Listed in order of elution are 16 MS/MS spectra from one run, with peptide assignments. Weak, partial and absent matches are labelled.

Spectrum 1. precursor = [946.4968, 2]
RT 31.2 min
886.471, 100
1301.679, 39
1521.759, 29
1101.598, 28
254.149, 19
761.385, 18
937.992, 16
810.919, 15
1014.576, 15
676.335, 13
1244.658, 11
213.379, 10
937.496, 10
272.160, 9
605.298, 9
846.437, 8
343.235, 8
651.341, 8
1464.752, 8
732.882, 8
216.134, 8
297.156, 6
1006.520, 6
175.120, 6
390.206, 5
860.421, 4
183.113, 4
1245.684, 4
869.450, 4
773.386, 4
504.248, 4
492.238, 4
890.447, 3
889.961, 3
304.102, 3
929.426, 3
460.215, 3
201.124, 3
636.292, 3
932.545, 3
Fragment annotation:
175.120: y1
390.206: y3
504.248: y4
605.298: y5
676.335: y6
886.471: y8
1014.576: y9
1101.598: y10
1244.658: y11
1301.679: y12
651.341: y12++
1464.752: y13
732.882: y13++
1521.759: y14
761.385: y14++
810.919: y15++
846.437: y16++
889.961: y17++
201.124: b2
272.160: b3
1006.520: b10
869.450: y8-NH3
183.113: b2-H2O
254.149: b3-H2O
773.386: b8-H2O
860.421: b9-H2O
937.496: parent-H2O++
937.992: parent-NH3++
216.134: internal-SK
Sequences that fit:
1. LSAVGYGE(me)SKPIATNNTR, good
Theoretical neutral mass: 1890.9799 Da
Backbone bonds with an ion: 15 of 17

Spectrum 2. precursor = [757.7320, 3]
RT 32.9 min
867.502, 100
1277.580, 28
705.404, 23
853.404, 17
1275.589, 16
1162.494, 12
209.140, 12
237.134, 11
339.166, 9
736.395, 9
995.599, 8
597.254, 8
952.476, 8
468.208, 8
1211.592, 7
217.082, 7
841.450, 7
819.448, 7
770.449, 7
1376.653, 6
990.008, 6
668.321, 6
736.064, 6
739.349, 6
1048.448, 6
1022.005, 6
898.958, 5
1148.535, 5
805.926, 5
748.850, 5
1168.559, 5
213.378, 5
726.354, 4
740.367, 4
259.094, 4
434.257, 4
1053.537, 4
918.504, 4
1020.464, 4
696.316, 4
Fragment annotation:
770.449: y7
867.502: y8
434.257: y8++
995.599: y9
805.926: y15++
841.450: y16++
898.958: y17++
1022.005: y19++
1048.448: b10
1162.494: b11
1275.589: b12
990.008: y19-CH4SO++
1211.592: b12-CH4SO
1020.464: a10
736.064: parent-CH4SO+++
217.082: internal-SE
736.395: parent-CH4SO+++ 13C
Sequences that fit:
1. KVVM(ox)DAGDSENLKPGQIVTPR as its M+1 isotope, good
Theoretical neutral mass: 2269.1736 Da
Backbone bonds with an ion: 9 of 20

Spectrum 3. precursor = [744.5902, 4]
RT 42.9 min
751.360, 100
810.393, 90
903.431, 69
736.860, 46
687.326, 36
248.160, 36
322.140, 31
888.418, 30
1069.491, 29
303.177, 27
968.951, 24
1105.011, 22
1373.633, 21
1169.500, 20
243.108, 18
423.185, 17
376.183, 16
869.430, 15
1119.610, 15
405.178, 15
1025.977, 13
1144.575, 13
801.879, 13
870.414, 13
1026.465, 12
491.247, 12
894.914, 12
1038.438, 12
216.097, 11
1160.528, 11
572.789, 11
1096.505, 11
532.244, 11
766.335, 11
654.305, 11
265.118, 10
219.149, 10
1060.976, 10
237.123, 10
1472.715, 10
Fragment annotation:
248.160: y2
491.247: y4
654.305: y5
751.360: y6
376.183: y6++
888.418: y7
1144.575: y9
572.789: y9++
1373.633: y11
687.326: y11++
1472.715: y12
736.860: y12++
810.393: y13++
903.431: y14++
968.951: y15++
1025.977: y16++
1069.491: y17++
1105.011: y18++
322.140: b3
423.185: b4
766.335: b7
1038.438: b10
1169.500: b11
237.123: y4-H2O++
870.414: y7-H2O
801.879: y13-NH3++
894.914: y14-NH3++
1060.976: y17-NH3++
1096.505: y18-NH3++
1160.528: y19-NH3++
405.178: b4-H2O
216.097: internal-TN
243.108: internal-NQ
265.118: internal-YT
Sequences that fit:
1. TGYTTNQASNMWFVNDKQHPYNETK as its M+1 isotope, firm
Theoretical neutral mass: 2973.3352 Da
Backbone bonds with an ion: 16 of 24

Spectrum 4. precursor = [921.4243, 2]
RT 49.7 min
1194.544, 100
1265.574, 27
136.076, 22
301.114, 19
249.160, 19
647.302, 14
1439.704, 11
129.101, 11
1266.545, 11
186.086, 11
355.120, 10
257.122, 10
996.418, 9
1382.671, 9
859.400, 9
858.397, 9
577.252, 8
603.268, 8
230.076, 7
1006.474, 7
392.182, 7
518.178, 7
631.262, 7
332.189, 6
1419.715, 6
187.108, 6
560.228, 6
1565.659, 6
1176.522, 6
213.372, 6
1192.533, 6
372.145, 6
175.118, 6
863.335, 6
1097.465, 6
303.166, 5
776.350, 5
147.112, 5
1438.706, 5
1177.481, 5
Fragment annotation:
147.112: y1
332.189: y3
647.302: y5
776.350: y6
996.418: y8
1097.465: y9
1194.544: y10
1265.574: y11
1565.659: y14
392.182: b3
577.252: b5
129.101: y1-H2O
1176.522: y10-H2O
560.228: b5-NH3
631.262: b6-NH3
249.160: a2
186.086: internal-NA
230.076: internal-N(deam)N
257.122: internal-NAA
301.114: internal-N(deam)NA
136.076: immonium Y
Sequences that fit:
1. YLN(deam)NAAPTGYEWEGQK, good
Theoretical neutral mass: 1840.8268 Da
Backbone bonds with an ion: 10 of 15

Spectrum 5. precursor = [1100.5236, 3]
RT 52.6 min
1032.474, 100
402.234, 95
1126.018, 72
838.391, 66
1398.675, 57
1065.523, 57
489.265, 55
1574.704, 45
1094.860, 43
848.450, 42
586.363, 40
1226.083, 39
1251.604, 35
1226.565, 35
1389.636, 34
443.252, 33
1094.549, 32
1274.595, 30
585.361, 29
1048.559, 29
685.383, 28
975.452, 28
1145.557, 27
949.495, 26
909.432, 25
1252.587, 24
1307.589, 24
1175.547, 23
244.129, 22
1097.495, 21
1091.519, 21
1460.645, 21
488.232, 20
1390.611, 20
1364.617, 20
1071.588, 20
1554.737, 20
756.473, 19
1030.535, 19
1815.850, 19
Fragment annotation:
402.234: y4
489.265: y5
838.391: y8
975.452: y9
488.232: y9++
1032.474: y10
1145.557: y11
1274.595: y12
1389.636: y13
1460.645: y14
1574.704: y15
1815.850: y17
1097.495: y21++
1126.018: y22++
1175.547: y23++
1226.083: y24++
1307.589: y25++
1364.617: y26++
443.252: b4
685.383: b6
848.450: b7
949.495: b8
1048.559: b9
244.129: internal-DK
Sequences that fit:
1. LTLDKNYTVGGTGYLQNADEIGHGYESPGTK as its M+1 isotope, good
Theoretical neutral mass: 3297.5790 Da
Backbone bonds with an ion: 18 of 30

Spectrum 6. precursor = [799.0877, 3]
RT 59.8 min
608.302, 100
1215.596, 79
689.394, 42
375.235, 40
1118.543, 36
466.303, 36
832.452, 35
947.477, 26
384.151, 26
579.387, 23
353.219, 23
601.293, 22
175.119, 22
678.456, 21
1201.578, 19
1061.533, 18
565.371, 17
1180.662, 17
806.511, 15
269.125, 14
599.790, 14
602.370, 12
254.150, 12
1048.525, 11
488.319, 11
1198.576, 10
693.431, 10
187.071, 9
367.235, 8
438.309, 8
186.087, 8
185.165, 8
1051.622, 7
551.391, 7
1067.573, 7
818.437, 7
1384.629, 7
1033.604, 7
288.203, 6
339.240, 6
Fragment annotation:
175.119: y1
288.203: y2
375.235: y3
488.319: y4
689.394: y6
832.452: y7
947.477: y8
1118.543: y10
1215.596: y11
608.302: y11++
367.235: b4
466.303: b5
579.387: b6
678.456: b7
806.511: b8
1051.622: b11
1180.662: b12
1198.576: y11-NH3
599.790: y11-NH3++
1384.629: y13-NH3
1033.604: b11-H2O
339.240: a4
438.309: a5
551.391: a6
187.071: internal-GE
254.150: internal-PGV
269.125: internal-PGN
353.219: internal-PGVV
384.151: internal-PGND
565.371: internal-PGVVIV
Sequences that fit:
1. LPGVVIVQTSGEPGNDE(me)SNISIR, good
2. LPGVVIVQTSGEPGND(me)ESNISIR, speculative
Localization is not certain.
Theoretical neutral mass: 2394.2391 Da
Backbone bonds with an ion: 15 of 22

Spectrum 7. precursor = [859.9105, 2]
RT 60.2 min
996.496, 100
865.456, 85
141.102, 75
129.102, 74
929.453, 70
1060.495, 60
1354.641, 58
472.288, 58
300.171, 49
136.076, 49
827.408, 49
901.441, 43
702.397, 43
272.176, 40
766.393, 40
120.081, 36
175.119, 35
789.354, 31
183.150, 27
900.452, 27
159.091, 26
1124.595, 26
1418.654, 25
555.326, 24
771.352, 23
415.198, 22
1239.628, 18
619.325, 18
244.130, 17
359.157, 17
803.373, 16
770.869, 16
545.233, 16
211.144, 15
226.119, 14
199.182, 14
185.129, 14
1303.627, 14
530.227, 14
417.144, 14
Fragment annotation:
175.119: y1
472.288: y4
619.325: y5
766.393: y6
929.453: y7
1060.495: y8
1303.627: y10
1418.654: y11
300.171: b2
415.198: b3
530.227: b4
789.354: b6
555.326: y5-CH4SO
702.397: y6-CH4SO
865.456: y7-CH4SO
996.496: y8-CH4SO
1124.595: y9-CH4SO
1239.628: y10-CH4SO
1354.641: y11-CH4SO
771.352: b6-H2O
272.176: a2
827.408: parent-CH4SO++
183.150: internal-PL-CO
211.144: internal-PL
244.130: internal-DK
359.157: internal-DDK
417.144: internal-WDD
545.233: internal-WDDK
120.081: immonium F
136.076: immonium Y
159.091: immonium W
Sequences that fit:
1. IWDDKMYFM(ox)PLSR as its M+1 isotope, firm
Theoretical neutral mass: 1716.8004 Da
Backbone bonds with an ion: 9 of 12

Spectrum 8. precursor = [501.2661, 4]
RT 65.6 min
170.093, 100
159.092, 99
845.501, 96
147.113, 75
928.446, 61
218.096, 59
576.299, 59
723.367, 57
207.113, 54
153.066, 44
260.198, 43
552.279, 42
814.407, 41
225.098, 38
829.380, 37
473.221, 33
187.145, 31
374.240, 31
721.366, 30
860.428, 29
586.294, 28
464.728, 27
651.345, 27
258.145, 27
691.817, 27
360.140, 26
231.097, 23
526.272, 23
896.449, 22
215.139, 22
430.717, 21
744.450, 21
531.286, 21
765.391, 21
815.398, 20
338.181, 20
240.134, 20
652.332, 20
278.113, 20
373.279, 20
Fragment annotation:
147.113: y1
260.198: y2
373.279: y3
187.145: y3++
744.450: y6
845.501: y7
552.279: b5
651.345: b6
814.407: b7
928.446: b8
464.728: b8++
338.181: internal-SLH
360.140: internal-TEE
473.221: internal-TEEL
Sequences that fit:
1. VSLHDVYNPMTEELILK as its M+1 isotope, firm
Theoretical neutral mass: 2000.0289 Da
Backbone bonds with an ion: 9 of 16

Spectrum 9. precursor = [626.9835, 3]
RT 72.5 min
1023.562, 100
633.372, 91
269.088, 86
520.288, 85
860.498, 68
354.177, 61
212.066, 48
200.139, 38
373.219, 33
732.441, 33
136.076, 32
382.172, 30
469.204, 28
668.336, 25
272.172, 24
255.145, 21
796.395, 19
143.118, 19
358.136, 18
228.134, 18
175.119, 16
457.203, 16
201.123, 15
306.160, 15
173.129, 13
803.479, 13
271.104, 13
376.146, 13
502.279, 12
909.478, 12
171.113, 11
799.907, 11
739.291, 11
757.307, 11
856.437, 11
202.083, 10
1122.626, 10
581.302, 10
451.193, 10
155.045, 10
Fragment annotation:
175.119: y1
272.172: y2
373.219: y3
520.288: y4
633.372: y5
732.441: y6
803.479: y7
860.498: y8
1023.562: y9
1122.626: y10
155.045: b2
212.066: b3
269.088: b4
382.172: b5
469.204: b6
757.307: b9
255.145: y2-NH3
502.279: y4-H2O
451.193: b6-H2O
354.177: a5
143.118: internal-GI-CO
171.113: internal-GI
173.129: internal-IS-CO
201.123: internal-IS
202.083: internal-SN
228.134: internal-GGI
376.146: internal-SSNS
136.076: immonium Y
Sequences that fit:
1. GN(-nh3)GGISSNSVYGAVLFTPR, fair

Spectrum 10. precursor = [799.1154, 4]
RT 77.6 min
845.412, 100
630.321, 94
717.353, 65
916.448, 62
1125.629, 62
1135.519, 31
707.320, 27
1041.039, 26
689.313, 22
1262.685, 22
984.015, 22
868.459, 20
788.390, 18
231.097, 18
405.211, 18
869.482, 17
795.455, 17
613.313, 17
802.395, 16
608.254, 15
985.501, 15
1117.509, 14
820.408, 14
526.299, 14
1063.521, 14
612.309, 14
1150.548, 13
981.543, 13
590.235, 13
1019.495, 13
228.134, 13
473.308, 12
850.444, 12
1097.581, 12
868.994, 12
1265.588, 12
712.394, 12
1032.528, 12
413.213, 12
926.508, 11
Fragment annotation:
405.211: y4
630.321: y6
717.353: y7
788.390: y8
845.412: y9
916.448: y10
1063.521: y11
1150.548: y12
1265.588: y13
231.097: b2
608.254: b5
707.320: b6
820.408: b7
1135.519: b10
612.309: y6-H2O
689.313: b6-H2O
802.395: b7-H2O
1117.509: b10-H2O
613.313: y6-H2O 13C
Sequences that fit:
1. TETFEVIEGELASYDGGGADSFAGASPQNSGK as its M+2 isotope, good
Theoretical neutral mass: 3190.4215 Da
Backbone bonds with an ion: 14 of 31

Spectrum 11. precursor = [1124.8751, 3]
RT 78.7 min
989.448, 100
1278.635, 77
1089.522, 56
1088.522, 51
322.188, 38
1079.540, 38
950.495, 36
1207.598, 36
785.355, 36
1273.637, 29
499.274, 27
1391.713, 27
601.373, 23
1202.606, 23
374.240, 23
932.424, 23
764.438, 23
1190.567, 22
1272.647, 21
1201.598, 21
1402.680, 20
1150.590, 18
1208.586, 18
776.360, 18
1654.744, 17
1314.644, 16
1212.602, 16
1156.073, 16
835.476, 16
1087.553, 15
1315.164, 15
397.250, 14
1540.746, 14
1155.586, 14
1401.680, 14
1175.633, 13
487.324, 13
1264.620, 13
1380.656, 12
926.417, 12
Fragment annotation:
374.240: y3
487.324: y4
601.373: y5
764.438: y6
835.476: y7
950.495: y8
1079.540: y9
1207.598: y10
1278.635: y11
1391.713: y12
1380.656: b12
776.360: b14++
1190.567: y10-NH3
Sequences that fit:
1. TILSLTDKDYN(deam)DNGMADLLAQEDAYNLNIK, tentative
2. TILSLTDKDYNDN(deam)GMADLLAQEDAYNLNIK, speculative
Localization is not certain.

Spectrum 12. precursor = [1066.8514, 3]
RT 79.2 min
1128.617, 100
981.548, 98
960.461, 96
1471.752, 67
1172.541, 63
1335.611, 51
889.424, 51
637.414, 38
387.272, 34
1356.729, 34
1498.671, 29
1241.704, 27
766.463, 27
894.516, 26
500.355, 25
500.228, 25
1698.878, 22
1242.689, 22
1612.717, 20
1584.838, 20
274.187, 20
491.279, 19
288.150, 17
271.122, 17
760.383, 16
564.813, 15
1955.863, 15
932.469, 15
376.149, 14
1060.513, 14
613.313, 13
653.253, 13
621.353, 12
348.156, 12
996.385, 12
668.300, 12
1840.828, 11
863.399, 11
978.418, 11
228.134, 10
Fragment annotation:
274.187: y2
387.272: y3
500.355: y4
637.414: y5
766.463: y6
894.516: y7
981.548: y8
491.279: y8++
1128.617: y9
564.813: y9++
1241.704: y10
621.353: y10++
1356.729: y11
1471.752: y12
1584.838: y13
1698.878: y14
288.150: b2
500.228: b4
613.313: b5
760.383: b6
889.424: b7
960.461: b8
1172.541: b10
1335.611: b11
668.300: b11++
1498.671: b12
1612.717: b13
863.399: b14++
1840.828: b15
1955.863: b16
271.122: b2-NH3
932.469: a8
1060.513: parent-NH3+++
228.134: internal-NL
348.156: internal-FEA
376.149: internal-PDY
653.253: internal-PDYYN
Sequences that fit:
1. MRPDLFEAPDYYNLDDLFSQEHLLVR as its M+2 isotope, firm
Theoretical neutral mass: 3195.5335 Da
Backbone bonds with an ion: 21 of 25

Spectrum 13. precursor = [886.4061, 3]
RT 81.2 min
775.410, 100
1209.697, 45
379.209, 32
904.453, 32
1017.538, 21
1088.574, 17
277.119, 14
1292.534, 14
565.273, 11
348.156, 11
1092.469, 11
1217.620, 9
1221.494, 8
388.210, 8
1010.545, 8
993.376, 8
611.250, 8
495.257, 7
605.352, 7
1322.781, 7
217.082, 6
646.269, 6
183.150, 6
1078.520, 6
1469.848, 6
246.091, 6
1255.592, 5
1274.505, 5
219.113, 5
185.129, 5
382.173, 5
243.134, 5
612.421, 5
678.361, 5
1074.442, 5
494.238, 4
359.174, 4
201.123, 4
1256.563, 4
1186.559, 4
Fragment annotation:
379.209: y3
494.238: y4
565.273: y5
678.361: y6
775.410: y7
388.210: y7++
904.453: y8
1017.538: y9
1088.574: y10
1217.620: y11
217.082: b2
646.269: b6
993.376: b9
1221.494: b11
1292.534: b12
1074.442: b10-H2O
185.129: internal-AL
219.113: internal-AF
243.134: internal-LE
277.119: internal-FE
348.156: internal-EAF
Sequences that fit:
1. TDATQEMTDVEAFEALEPIADGFR as its M+1 isotope, firm
Theoretical neutral mass: 2655.2010 Da
Backbone bonds with an ion: 14 of 23

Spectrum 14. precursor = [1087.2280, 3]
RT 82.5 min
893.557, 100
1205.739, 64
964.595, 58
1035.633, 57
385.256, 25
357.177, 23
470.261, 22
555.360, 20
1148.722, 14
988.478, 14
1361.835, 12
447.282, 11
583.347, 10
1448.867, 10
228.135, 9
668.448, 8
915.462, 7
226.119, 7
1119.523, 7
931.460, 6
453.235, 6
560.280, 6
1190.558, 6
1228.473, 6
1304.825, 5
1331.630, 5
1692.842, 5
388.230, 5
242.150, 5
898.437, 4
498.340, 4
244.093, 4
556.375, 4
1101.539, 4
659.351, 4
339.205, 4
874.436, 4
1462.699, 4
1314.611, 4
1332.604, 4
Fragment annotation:
385.256: y3
498.340: y4
555.360: y5
668.448: y6
893.557: y8
447.282: y8++
964.595: y9
1035.633: y10
1148.722: y11
1205.739: y12
1361.835: y14
1448.867: y15
228.135: b2
357.177: b3
470.261: b4
583.347: b5
915.462: b8
1101.539: b9
1331.630: b11
453.235: b4-NH3
898.437: b8-NH3
1314.611: b11-NH3
226.119: internal-PQ
242.150: internal-QI
244.093: internal-NE
339.205: internal-PQI
Sequences that fit:
1. LNELISNMWETMYNASGVGLAAPQIGLPIR as its M+1 isotope, good
Theoretical neutral mass: 3257.6577 Da
Backbone bonds with an ion: 18 of 29

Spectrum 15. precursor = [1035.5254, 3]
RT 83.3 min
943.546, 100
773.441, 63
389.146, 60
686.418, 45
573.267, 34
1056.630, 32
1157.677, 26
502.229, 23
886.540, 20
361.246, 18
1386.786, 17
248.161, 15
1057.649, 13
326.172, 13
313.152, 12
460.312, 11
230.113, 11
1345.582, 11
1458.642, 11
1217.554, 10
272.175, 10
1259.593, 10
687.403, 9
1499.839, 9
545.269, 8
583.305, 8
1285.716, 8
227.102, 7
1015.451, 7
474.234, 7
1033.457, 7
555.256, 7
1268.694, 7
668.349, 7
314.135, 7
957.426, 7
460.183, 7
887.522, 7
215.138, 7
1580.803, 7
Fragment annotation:
248.161: y2
361.246: y3
460.312: y4
773.441: y7
943.546: y9
1056.630: y10
1157.677: y11
1386.786: y13
389.146: b3
502.229: b4
573.267: b5
1458.642: b13
555.256: b5-H2O
474.234: a4
545.269: a5
215.138: internal-LT
227.102: internal-PE
230.113: internal-TQ
314.135: internal-SPE
326.172: internal-PEV
Sequences that fit:
1. SDWIALDDN(deam)GEQLFLTQTLGLSPEVLTK, fair
2. SDWIALDDNGEQ(deam)LFLTQTLGLSPEVLTK, speculative
Localization is not certain.

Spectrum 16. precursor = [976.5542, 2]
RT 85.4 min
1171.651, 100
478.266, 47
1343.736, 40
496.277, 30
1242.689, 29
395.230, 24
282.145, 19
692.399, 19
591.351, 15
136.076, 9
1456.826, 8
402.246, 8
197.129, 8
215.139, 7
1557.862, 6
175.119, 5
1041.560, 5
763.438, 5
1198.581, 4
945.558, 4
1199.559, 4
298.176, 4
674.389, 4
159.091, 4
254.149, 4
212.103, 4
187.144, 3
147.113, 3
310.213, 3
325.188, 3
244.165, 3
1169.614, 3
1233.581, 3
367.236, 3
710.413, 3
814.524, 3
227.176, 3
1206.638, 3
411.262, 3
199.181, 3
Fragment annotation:
175.119: y1
402.246: y4
945.558: y9
1171.651: y11
1242.689: y12
1343.736: y13
1456.826: y14
1557.862: y15
282.145: b3
395.230: b4
496.277: b5
710.413: b7
478.266: b5-H2O
591.351: b6-H2O
692.399: b7-H2O
763.438: b8-H2O
254.149: a3
367.236: a4
187.144: internal-LT-CO
197.129: internal-LT-H2O
199.181: internal-LL-CO
215.139: internal-LT
227.176: internal-LL
Sequences that fit:
1. AN(-nh3)LLTLTAPEMTVLVGGLR, fair

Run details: Sample organism: Maribacter sp. MAR_2009_72. The sample: strain: MAR_2009_72 (DSM 29384); material: cells; medium: HaHa_100V with 0.3 g/L casamino acids; treatment: galactose; dose: 2 g/L; time: harvest at OD600 0.25. The digesting enzyme was trypsin. The fragmentation method was HCD, and the measurements were made on Q Exactive HF.